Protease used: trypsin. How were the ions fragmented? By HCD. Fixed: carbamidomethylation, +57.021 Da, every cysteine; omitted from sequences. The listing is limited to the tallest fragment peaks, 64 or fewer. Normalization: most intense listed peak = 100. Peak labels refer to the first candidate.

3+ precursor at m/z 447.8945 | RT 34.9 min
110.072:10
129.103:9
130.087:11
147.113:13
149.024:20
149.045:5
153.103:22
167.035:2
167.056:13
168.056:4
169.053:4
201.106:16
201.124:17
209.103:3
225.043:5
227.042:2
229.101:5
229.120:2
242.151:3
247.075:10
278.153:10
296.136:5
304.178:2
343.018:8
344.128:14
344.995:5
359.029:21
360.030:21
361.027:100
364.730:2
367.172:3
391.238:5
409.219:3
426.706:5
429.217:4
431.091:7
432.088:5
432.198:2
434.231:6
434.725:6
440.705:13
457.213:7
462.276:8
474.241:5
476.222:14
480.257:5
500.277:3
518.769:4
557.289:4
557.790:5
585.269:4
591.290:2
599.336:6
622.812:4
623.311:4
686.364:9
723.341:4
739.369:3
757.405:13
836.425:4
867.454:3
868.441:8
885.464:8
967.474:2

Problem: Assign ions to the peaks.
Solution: 147.113 y1, 278.153 y2, 391.238 y3, 462.276 y4, 599.336 y5, 686.364 y6, 757.405 y7, 885.464 y8, 557.289 y10^2+, 622.812 y11^2+, 229.101 b2, 344.128 b3, 457.213 b4, 585.269 b5, 440.705 b8^2+, 476.222 b9^2+, 129.103 y1-H2O, 130.087 y1-NH3, 867.454 y8-H2O, 868.441 y8-NH3, 434.231 y8-H2O^2+, 434.725 y8-NH3^2+, 201.106 a2, 429.217 a4, 296.136 ASH internal, 367.172 ASHA internal, 409.219 SHAL internal, 110.072 immonium H, 557.790 y10^2+ iso1, 623.311 y11^2+ iso1

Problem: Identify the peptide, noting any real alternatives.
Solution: {"PMDIQASHALMK": "99%"}

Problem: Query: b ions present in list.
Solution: b2, b3, b4, b5, b8 and b9.

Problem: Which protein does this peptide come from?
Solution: Gastrin-releasing peptide receptor (GRPR, P30550), residues 145 to 156.

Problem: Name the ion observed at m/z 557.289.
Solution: Ion y10^2+ is the peak at m/z 557.289: the last 10 residues (DIQASHALMK), charge 2+.

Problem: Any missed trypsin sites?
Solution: Count: 0.